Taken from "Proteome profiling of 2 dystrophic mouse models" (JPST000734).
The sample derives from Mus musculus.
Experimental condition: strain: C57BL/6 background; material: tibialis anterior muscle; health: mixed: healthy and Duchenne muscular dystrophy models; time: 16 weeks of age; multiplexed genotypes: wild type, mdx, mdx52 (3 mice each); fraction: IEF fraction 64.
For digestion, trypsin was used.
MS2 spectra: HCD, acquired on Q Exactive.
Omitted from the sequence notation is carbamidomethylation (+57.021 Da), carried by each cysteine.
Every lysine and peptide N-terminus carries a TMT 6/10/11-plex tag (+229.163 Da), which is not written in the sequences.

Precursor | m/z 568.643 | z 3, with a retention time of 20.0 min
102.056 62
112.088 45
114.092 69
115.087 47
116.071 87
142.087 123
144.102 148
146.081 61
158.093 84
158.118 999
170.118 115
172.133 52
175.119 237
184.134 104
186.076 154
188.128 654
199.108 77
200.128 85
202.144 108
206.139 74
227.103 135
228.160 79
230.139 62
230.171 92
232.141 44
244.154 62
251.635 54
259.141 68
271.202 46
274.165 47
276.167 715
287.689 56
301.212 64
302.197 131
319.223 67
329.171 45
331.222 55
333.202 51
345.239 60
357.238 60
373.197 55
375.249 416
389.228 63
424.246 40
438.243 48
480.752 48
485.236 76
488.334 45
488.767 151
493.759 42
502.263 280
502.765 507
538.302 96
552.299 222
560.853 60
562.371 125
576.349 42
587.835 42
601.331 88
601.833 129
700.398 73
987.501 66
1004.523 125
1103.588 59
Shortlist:
- TRETGTEVVPETR (99%)
Chemical formula: C68[13C]4H123N20[15N]O26
Matched intensity: 37%
Organism: Mus musculus
Observed mass: 1702.907 Da
Order not shown by the fragments: R2-T6, P10-E11
Interpreted peaks: 102.056 [imm(E)], 112.088 [imm(R-17)], 158.093 [y1-17], 175.119 [y1], 230.171 [intact tag], 251.635 [y4^2+], 259.141 [y2-17], 276.167 [y2], 331.222 [b1], 438.243 [b6^2+], 485.236 [y4-17], 493.759 [b7-18^2+], 502.263 [y4], 502.765 [b7^2+], 552.299 [b8^2+], 601.331 [y5], 601.833 [b9^2+], 700.398 [y6], 1004.523 [b7], 1103.588 [b8]